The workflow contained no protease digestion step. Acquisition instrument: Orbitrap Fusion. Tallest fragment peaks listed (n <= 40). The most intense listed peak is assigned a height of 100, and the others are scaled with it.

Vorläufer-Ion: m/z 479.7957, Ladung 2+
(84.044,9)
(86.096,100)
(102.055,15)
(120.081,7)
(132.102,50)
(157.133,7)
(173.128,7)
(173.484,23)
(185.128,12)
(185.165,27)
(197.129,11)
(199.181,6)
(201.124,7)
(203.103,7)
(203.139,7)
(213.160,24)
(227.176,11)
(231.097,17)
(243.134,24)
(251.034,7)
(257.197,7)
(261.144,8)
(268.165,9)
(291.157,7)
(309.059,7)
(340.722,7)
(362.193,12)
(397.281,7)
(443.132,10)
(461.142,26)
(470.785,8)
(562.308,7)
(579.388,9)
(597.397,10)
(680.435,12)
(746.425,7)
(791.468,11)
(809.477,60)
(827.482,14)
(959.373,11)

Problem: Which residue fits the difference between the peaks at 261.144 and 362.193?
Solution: The distance between the peaks is 101.049, which fits the residue mass of threonine (T), 101.048.

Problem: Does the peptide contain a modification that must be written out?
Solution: No, none to report.

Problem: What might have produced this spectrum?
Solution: VLLATVTEL
Match confidence: 99%
Runners-up: none close

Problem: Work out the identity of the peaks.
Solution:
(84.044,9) [imm(E-H2O)]
(86.096,100) [imm(L/I)]
(102.055,15) [imm(E)]
(120.081,7) [?]
(132.102,50) [y1]
(157.133,7) [int(LA-CO)]
(173.128,7) [int(TV-CO)]
(173.484,23) [?]
(185.128,12) [int(LA)]
(185.165,27) [a2]
(197.129,11) [?]
(199.181,6) [int(LL-CO)]
(201.124,7) [int(TV)]
(203.103,7) [int(TE-CO)]
(203.139,7) [?]
(213.160,24) [b2]
(227.176,11) [int(LL)]
(231.097,17) [int(TE)]
(243.134,24) [y2-H2O]
(251.034,7) [?]
(257.197,7) [?]
(261.144,8) [y2]
(268.165,9) [?]
(291.157,7) [?]
(309.059,7) [?]
(340.722,7) [?]
(362.193,12) [y3]
(397.281,7) [b4]
(443.132,10) [?]
(461.142,26) [?]
(470.785,8) [prec-H2O++]
(562.308,7) [y5]
(579.388,9) [b6-H2O]
(597.397,10) [b6]
(680.435,12) [b7-H2O]
(746.425,7) [y7]
(791.468,11) [?]
(809.477,60) [b8-H2O]
(827.482,14) [b8]
(959.373,11) [?]

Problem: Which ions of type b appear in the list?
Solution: b2, b4, b6 and b8.

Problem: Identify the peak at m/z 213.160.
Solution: The peak at m/z 213.160 is b2: the first 2 residues (VL), charge 1+.

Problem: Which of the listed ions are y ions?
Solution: y1, y2, y3, y5 and y7.